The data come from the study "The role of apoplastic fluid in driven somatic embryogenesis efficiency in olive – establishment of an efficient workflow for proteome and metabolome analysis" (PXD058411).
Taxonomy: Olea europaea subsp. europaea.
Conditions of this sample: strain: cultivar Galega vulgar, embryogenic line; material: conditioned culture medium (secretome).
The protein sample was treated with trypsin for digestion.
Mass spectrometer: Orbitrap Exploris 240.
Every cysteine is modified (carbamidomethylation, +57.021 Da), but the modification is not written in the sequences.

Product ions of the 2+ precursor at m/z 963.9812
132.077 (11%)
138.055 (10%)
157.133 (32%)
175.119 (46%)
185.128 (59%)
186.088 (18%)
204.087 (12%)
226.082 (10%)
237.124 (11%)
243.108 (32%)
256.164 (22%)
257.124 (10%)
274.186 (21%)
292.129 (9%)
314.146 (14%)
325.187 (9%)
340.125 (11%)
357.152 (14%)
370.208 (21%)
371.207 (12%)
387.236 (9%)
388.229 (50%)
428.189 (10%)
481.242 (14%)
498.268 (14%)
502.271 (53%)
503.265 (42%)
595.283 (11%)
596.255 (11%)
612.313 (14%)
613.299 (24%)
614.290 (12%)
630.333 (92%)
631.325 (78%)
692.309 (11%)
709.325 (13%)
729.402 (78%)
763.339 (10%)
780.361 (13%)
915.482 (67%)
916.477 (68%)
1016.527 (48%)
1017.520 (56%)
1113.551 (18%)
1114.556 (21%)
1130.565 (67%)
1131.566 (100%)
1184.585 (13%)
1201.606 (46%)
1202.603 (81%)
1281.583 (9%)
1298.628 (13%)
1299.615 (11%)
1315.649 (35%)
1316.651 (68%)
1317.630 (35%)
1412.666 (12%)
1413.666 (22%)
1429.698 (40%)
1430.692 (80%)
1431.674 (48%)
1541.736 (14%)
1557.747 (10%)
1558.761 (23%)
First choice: LAANQNNANTWVQNNVR
Conf.: 99%
Mods: none
Molecular formula: C80H127N29O27
Intensity explained: 55%
Backbone bonds with an ion: 15 of 16
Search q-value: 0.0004
Order not shown by the fragments: L1-A2
Fragment assignments: 175.119 = y1 | 274.186 = y2 | 388.229 = y3 | 502.271 = y4 | 630.333 = y5 | 729.402 = y6 | 915.482 = y7 | 1016.527 = y8 | 1130.565 = y9 | 1201.606 = y10 | 1315.649 = y11 | 1429.698 = y12 | 1557.747 = y13 | 185.128 = b2 | 256.164 = b3 | 370.208 = b4 | 498.268 = b5 | 612.313 = b6 | 371.207 = y3-NH3 | 613.299 = y5-NH3 | 1113.551 = y9-NH3 | 1184.585 = y10-NH3 | 1298.628 = y11-NH3 | 1412.666 = y12-NH3 | 481.242 = b5-NH3 | 595.283 = b6-NH3 | 709.325 = b7-NH3 | 780.361 = b8-NH3 | 157.133 = a2 | 186.088 = int(AN) | 243.108 = int(NQ) | 257.124 = int(AAN) | 314.146 = int(ANQ) | 357.152 = int(NQN) | 428.189 = int(ANQN) | 1114.556 = y9-NH3 M+1